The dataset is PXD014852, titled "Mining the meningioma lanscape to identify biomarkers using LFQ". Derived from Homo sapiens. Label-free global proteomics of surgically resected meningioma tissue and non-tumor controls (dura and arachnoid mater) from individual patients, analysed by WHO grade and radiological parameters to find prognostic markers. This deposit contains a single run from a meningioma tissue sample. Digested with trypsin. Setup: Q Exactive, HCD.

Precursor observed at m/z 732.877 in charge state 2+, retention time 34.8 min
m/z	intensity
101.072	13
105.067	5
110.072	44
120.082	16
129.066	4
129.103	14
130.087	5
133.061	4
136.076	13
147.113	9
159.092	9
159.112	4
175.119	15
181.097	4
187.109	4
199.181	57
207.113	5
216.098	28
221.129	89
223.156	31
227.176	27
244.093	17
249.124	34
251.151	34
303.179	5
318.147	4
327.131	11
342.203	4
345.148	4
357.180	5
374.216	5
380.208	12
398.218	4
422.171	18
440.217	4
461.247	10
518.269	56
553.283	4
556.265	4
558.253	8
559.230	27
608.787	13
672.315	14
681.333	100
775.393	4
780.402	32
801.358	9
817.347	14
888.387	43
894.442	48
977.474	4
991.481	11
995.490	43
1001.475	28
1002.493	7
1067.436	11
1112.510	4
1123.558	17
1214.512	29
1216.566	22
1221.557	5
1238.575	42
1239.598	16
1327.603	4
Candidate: ILDQTNVYGSAQR
Match probability: 0.99
Modifications: none
Chemical formula: C62H101N19O22
Backbone bonds with an ion: 11 of 12
Protein match: Heterogeneous nuclear ribonucleoprotein U-like protein 1 (HNRNPUL1, Q9BUJ2)
Protein positions: 503-515
Species: Homo sapiens
Peptide ends: one end was not made by the enzyme
Order not shown by the fragments: none
Assignments:
101.072: imm Q
136.076: imm Y
175.119: y1
199.181: a2
216.098: internal-TN
227.176: b2
244.093: internal-DQ
303.179: y2
342.203: b3
357.180: internal-LDQ
374.216: y3
461.247: y4
518.269: y5
681.333: y6
780.402: y7
894.442: y8
977.474: y9-H2O
995.490: y9
1123.558: y10
1221.557: y11-NH3
1238.575: y11